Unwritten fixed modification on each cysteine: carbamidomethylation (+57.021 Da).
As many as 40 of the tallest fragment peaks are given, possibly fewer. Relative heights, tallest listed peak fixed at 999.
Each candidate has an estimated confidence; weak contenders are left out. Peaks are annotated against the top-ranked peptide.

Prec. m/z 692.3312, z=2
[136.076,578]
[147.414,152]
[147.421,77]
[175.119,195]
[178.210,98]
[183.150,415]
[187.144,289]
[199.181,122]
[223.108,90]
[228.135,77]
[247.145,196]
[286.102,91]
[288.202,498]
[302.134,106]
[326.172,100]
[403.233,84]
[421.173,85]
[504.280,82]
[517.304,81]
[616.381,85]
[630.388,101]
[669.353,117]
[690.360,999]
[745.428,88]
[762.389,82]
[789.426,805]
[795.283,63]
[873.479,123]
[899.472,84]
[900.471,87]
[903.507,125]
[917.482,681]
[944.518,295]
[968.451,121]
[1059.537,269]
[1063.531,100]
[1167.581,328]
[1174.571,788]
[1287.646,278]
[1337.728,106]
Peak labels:
  175.12 y1 +R
  288.20 y2 +I
  403.23 y3 +D
  504.28 y4 +T
  690.36 y5 +W
  789.43 y6 +V
  917.48 y7 +Q
  1167.58 y9 +SY
  899.47 y7-H2O
  900.47 y7-NH3
  1063.53 y8-NH3
  286.10 b3-H2O
  228.14 QV internal
  136.08 imm Y
Proposed peptide: ESSYQVWTDIR
Estimated confidence: secure
Modifications: none
Formula: C61H90N16O21
Monoisotopic mass: 1382.6466 Da
Precursor error: +0.9 ppm
Intensity explained: 51%
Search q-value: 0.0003
Protein match: Uncharacterized protein LOC113501873 (LOC113501873, A0A7E5WE46)
Position in protein: 321-331
Neutral mass: 1382.648 Da
Stretches of unproven order: E1-S2, S3-Y4

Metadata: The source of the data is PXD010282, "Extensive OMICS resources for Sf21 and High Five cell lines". Species listed for the study: Spodoptera frugiperda and Trichoplusia ni. Experimental condition: strain: High Five; material: cells; extract: tryptic peptides, high pH reversed-phase prefractionated; method: MaxQuant Andromeda peak list, HCD FTMS. The digestion used trypsin. Charge deconvolution was applied to those fragments whose charge was readable.